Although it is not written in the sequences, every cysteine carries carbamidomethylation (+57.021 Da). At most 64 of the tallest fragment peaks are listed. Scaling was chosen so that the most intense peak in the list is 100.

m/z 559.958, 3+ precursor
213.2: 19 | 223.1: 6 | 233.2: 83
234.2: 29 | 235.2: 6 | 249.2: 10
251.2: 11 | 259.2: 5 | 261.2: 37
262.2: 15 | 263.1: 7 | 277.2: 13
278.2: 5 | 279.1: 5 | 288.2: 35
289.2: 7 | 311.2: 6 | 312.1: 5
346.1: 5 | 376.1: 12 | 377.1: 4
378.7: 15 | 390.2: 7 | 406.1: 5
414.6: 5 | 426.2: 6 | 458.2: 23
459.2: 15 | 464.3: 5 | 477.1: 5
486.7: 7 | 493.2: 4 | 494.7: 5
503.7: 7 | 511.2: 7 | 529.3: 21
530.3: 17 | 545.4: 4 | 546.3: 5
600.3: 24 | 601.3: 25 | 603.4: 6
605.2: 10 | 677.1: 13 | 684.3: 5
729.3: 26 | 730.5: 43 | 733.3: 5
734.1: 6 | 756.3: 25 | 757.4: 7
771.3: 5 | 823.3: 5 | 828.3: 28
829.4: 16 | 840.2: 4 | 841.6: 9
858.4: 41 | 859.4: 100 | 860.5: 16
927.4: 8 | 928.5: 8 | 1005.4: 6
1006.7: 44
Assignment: VILFDYVGSGHSDLR 0.90
Elemental formula: C76H116N20O23; Calculated monoisotopic mass: 1676.8522 Da; Share of listed intensity explained: 16%; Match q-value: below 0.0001; Organism: Bacillus subtilis; Stretches of unproven order: V1-I2, D5-Y6, G10-D13, L14-R15
Peak labels: 288.2 (y2), 828.3 (y8), 213.2 (b2), 829.4 (y8 13C), 277.2 (y8^3), 677.1 (y12^2), 927.4 (y9), 603.4 (y11^2), 414.6 (y8^2), 464.3 (y9^2), 684.3 (y6), 771.3 (y7)

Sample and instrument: The sample is from Bacillus subtilis subsp. subtilis NCIB 3610 = ATCC 6051 = DSM 10. Conditions of this sample: strain: NCIB 3610; material: pellicle biofilm cells; time: 28 h. For digestion, trypsin was used. Fragmentation was carried out by HCD. Fragments were measured at unit resolution, so match them within 0.5 m/z.